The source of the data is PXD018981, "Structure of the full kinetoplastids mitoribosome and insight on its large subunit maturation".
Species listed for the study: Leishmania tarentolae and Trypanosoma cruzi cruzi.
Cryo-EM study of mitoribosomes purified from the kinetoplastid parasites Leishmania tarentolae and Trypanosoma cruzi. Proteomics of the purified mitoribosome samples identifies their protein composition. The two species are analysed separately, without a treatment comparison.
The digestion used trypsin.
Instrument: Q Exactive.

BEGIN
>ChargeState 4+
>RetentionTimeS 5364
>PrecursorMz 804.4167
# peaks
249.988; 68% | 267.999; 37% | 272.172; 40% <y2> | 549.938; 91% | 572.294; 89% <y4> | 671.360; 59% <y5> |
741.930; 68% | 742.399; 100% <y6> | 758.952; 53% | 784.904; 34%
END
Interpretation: LSILTRPVDC(cam)SDC(cam)KVKTTPSDVAVYHPR (0.60)